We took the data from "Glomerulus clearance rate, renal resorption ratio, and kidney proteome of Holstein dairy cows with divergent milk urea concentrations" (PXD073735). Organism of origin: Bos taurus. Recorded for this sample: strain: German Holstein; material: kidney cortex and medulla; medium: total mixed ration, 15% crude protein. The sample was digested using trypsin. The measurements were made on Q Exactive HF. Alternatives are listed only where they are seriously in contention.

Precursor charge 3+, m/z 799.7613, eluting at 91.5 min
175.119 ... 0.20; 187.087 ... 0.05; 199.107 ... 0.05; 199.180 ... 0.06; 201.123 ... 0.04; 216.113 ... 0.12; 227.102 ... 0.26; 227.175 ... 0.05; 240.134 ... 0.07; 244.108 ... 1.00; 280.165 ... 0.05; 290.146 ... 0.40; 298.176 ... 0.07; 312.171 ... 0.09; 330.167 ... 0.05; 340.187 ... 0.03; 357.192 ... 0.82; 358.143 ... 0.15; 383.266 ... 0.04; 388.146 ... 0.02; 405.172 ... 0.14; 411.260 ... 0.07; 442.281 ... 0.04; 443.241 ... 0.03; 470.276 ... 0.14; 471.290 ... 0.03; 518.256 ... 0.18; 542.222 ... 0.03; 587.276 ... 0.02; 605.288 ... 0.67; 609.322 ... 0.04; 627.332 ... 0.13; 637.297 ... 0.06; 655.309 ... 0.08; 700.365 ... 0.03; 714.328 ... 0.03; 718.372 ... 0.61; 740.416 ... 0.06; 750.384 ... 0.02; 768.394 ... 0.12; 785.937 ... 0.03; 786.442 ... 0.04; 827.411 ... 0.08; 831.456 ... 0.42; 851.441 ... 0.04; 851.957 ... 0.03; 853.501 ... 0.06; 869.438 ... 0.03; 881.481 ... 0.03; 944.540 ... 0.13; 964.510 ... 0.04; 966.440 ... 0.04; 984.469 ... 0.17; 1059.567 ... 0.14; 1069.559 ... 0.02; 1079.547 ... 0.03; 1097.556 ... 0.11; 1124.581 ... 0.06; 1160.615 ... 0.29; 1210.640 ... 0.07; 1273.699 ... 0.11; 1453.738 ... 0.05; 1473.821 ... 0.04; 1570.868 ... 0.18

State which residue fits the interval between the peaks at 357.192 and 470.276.
Subtraction gives 113.084, which matches the residue mass of leucine or isoleucine (L/I) (113.084).

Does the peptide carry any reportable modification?
Nope.

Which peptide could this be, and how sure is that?
GWILPEMPSLITDILLSLDDR
Probability: 0.99
Competing matches: none close

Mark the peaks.
y(1): 175.119
internal-PE-CO: 199.107
internal-IL-CO: 199.180
internal-SL: 201.123
a(2): 216.113
internal-PE: 227.102
internal-IL: 227.175
b(2): 244.108
internal-PSL-H2O: 280.165
y(2): 290.146
internal-PSL: 298.176
internal-ITD: 330.167
internal-LPE: 340.187
b(3): 357.192
internal-PEM: 358.143
y(3)-NH3: 388.146
y(3): 405.172
internal-PSLI: 411.260
a(4): 442.281
b(4): 470.276
y(4): 518.256
y(5)-H2O: 587.276
y(5): 605.288
internal-PSLITD: 627.332
internal-PEMPSL: 655.309
y(6)-H2O: 700.365
y(6): 718.372
y(14)^2+: 785.937
y(14)^2+ isotope: 786.442
b(7): 827.411
y(7): 831.456
y(8): 944.540
y(17)^2+: 964.510
y(9): 1059.567
b(10): 1124.581
y(10): 1160.615
y(11): 1273.699
b(13): 1453.738
y(13): 1473.821
y(14): 1570.868

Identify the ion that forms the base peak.
The ion b(2) accounts for m/z 244.108: the first 2 residues (GW), charge 1+.

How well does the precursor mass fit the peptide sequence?
The calculated m/z is 799.7627, so the error is -1.7 ppm.

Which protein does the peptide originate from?
Methanethiol oxidase (SELENBP1, Q2KJ32), residues 300 to 320.